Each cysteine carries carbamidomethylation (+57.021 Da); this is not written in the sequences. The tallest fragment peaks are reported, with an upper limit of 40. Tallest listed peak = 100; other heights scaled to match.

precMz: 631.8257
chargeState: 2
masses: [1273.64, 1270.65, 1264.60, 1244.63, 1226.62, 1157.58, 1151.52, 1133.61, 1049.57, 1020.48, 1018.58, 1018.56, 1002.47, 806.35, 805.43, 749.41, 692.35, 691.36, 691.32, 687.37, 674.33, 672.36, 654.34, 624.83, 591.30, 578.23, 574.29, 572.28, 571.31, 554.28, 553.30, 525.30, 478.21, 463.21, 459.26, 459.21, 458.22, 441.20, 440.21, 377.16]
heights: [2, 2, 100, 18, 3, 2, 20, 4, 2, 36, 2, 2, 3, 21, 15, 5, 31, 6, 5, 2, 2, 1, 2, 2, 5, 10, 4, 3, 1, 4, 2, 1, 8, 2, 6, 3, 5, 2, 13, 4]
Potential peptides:
1. ESIQK[+86.0368]LSEDK [40%]
Peak annotations:
ion	m/z
y4	478.21
y5 +L	591.30
y6 +K[+86.0368]	805.43
y9 +SIQ	1133.61
b4	458.22
b5 +K[+86.0368]	672.36
b4-18	440.21
b4-17	441.20
b5-18	654.34

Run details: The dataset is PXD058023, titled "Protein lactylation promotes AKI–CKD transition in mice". Derived from Mus musculus. enzyme=trypsin. Mass spectrometer: timsTOF Pro. Peaks come from MaxQuant's processed lists, in which most multiply charged fragments are given as 1+.